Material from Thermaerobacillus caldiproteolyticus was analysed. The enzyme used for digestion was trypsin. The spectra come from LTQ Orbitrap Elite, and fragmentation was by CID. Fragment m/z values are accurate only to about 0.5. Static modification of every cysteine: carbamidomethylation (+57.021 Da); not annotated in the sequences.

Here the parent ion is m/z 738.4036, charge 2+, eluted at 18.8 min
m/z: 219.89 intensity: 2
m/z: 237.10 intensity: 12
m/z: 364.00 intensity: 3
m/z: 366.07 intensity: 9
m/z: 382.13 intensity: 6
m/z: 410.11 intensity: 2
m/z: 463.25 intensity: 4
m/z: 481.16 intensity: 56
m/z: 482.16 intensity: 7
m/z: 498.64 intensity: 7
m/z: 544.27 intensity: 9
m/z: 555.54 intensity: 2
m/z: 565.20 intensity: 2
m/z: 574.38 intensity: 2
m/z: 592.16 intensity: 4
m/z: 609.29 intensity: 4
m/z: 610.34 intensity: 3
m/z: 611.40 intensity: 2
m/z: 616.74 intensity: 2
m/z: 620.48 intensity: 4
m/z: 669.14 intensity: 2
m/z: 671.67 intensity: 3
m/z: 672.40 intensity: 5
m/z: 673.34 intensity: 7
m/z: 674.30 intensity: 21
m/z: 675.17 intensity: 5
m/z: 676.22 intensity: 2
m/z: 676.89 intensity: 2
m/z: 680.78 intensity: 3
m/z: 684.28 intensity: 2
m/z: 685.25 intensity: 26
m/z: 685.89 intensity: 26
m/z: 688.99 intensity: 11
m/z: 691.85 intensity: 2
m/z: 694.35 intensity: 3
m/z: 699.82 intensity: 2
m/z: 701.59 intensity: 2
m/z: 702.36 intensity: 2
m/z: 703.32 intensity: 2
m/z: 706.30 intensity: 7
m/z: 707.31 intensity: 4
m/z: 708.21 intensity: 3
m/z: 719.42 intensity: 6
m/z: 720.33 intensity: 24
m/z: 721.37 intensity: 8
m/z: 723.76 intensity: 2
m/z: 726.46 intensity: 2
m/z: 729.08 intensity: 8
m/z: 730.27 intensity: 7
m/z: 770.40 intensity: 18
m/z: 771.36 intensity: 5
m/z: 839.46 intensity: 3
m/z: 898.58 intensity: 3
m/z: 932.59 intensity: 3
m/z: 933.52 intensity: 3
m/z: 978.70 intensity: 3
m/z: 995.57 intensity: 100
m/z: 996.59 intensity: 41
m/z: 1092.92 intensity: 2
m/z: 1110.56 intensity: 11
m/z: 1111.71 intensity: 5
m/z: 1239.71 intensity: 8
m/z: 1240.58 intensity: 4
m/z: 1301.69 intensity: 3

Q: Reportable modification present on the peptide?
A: No modification to report.

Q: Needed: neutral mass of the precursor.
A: First m/z − 1.00728, then × 2: 1474.793 Da.

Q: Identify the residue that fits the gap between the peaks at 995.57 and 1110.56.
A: Measured gap 114.99 versus residue mass 115.03: a match to aspartate (D).

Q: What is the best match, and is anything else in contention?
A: VHEDPKPEKLQR, firm, 99%

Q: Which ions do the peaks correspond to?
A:
mz,ion
544.27,y4
673.34,y5
770.40,y6
898.58,y7
995.57,y8
1110.56,y9
1239.71,y10
620.48,y10^2+
688.99,y11^2+
237.10,b2
366.07,b3
481.16,b4
706.30,b6
1301.69,b11
463.25,b4-18
482.16,b4 isotope
707.31,b6 isotope
771.36,y6 isotope
996.59,y8 isotope
1111.71,y9 isotope
1240.58,y10 isotope

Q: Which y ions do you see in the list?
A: y4, y5, y6, y7, y8, y9, y10 and y11.

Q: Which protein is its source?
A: Ribonuclease R (rnr, A0A7V9Z7X9), residues 473 to 484.